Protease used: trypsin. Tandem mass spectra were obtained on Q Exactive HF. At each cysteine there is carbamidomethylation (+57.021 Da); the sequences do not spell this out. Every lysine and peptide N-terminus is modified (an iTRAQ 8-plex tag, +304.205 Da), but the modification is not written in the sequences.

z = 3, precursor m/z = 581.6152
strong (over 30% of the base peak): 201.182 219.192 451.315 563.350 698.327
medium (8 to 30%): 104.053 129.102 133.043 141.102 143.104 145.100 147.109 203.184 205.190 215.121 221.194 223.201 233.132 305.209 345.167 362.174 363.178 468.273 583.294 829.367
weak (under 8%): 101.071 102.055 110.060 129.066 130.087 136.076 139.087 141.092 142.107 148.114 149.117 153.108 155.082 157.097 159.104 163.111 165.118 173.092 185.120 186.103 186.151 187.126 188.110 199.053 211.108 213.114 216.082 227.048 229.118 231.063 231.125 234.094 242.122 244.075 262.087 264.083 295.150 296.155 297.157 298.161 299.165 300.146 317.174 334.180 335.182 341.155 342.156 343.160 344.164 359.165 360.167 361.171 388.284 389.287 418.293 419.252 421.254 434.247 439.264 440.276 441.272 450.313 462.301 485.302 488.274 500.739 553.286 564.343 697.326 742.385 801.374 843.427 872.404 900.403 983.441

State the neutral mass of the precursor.
Multiplying (m/z − 1.00728) by 3 gives a neutral mass of 1741.824 Da.

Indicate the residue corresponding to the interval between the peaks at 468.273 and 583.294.
Measured gap 115.021 versus residue mass 115.027: a match to aspartate (D).

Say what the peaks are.
104.053 -> Imm-M, 133.043 -> Imm-C(cam), 136.076 -> Imm-Y, 305.209 -> whole tag, 440.276 -> a1, 451.315 -> y1, 468.273 -> b1, 564.343 -> y2-H2O, 583.294 -> b2, 698.327 -> b3, 742.385 -> y3, 801.374 -> a4, 829.367 -> b4, 843.427 -> y4, 872.404 -> a5, 900.403 -> b5, 983.441 -> b6-H2O

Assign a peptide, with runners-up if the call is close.
YDDMATCMK
ID confidence: near certain, 99%

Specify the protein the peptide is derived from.
14-3-3 protein theta (YWHAQ, A0A452ECX7), residues 19 to 27.

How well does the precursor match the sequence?
Expected m/z 581.6172; deviation -3.5 ppm.

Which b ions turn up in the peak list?
b1, b2, b3, b4 and b5.

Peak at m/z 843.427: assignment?
m/z 843.427 is y4: the last 4 residues (TCMK), charge 1+.